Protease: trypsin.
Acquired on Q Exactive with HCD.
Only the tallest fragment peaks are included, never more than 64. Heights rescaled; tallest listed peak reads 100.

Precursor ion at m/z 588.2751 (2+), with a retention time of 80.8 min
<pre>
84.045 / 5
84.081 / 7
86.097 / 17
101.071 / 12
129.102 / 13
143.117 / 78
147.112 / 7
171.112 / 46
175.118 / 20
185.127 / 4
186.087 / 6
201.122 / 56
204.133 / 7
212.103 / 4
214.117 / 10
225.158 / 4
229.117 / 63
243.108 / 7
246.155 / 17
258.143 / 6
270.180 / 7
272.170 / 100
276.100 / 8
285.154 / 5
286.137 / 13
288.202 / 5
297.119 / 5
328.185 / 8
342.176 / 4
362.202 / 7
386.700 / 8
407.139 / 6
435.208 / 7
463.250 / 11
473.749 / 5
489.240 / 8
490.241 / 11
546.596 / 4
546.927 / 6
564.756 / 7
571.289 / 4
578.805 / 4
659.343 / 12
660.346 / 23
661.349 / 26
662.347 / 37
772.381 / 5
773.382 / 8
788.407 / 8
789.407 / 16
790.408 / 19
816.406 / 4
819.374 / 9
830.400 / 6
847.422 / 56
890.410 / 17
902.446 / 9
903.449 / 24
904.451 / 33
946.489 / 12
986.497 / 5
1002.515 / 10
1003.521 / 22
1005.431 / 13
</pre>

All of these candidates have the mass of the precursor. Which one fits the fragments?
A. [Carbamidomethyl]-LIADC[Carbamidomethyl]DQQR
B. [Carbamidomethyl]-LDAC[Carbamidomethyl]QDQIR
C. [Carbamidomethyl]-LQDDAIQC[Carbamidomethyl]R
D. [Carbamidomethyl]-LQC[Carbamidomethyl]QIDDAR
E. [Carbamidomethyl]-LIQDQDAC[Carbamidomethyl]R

B, peptide [Carbamidomethyl]-LDAC[Carbamidomethyl]QDQIR. Matched b and y ions per candidate: 3 for A, 8 for B, 3 for C, 4 for D and 3 for E.

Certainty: 0.85
Interpreted peaks: 175.118 y1 | 288.202 y2 | 659.343 y5 | 819.374 y6 | 890.410 y7 | 1005.431 y8 | 171.112 b1 | 286.137 b2 | 143.117 a1 | 258.143 a2 | 84.045 Q-NH3 immonium | 86.097 L/I immonium | 101.071 Q immonium